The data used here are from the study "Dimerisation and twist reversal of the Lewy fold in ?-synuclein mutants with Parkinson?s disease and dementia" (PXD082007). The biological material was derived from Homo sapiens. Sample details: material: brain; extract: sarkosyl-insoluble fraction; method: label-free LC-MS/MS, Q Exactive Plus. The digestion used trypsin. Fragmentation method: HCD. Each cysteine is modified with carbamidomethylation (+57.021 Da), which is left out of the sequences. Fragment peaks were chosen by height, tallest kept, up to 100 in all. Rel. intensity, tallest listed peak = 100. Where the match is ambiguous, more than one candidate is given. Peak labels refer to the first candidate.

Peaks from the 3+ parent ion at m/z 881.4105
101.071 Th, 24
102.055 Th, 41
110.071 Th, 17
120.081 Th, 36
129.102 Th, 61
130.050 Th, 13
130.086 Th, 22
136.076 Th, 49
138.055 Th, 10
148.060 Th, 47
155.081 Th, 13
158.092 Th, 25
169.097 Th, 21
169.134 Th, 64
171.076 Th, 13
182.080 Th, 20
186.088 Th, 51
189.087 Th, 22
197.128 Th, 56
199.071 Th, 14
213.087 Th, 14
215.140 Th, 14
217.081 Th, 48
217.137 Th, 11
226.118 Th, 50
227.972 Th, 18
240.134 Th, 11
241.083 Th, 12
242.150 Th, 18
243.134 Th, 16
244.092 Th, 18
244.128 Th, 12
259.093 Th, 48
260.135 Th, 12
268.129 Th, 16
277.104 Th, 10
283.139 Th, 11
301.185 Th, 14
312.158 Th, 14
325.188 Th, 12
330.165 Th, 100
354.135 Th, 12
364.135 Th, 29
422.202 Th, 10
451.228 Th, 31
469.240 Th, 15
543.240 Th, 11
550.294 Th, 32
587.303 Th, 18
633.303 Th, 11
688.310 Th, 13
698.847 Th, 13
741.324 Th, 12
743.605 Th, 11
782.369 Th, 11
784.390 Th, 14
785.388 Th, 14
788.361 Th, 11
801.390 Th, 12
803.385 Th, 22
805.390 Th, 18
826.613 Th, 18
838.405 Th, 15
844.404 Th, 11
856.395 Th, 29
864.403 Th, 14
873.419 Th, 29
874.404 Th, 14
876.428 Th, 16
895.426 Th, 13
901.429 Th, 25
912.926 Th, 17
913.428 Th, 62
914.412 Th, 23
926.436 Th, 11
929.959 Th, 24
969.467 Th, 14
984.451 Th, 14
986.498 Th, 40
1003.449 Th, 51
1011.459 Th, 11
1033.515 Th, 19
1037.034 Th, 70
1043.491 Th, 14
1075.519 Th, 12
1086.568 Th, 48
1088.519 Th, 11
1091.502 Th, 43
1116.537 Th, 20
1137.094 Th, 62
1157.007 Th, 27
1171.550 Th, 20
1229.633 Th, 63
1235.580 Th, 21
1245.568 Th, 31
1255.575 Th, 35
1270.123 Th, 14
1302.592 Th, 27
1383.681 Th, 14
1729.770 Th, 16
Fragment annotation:
* 101.071 = imm(Q)
* 102.055 = imm(E)
* 130.050 = y1-H2O
* 148.060 = y1
* 240.134 = b2-H2O
* 259.093 = y2-H2O
* 277.104 = y2
* 364.135 = y3
* 587.303 = b5
* 688.310 = y6
* 803.385 = b7
* 856.395 = b8-H2O
* 874.404 = b8
* 895.426 = y9-H2O
* 913.428 = y9
* 969.467 = b19-NH3^2
* 984.451 = y10
* 1003.449 = b9
* 1116.537 = b10
* 1245.568 = b11
* 1302.592 = b12
Match: KESLESEAELEGLQDAPAGPQVSEE
Estimated confidence: 99%
Other candidates: -
Modified residues: none
Chemical formula: C110H176N28O47
Theoretical neutral mass: 2641.2243 Da
Intensity explained: 23%
Cleavages seen: 13 of 24
From protein: Ankyrin repeat and MYND domain-containing protein 2 (ANKMY2, Q8IV38)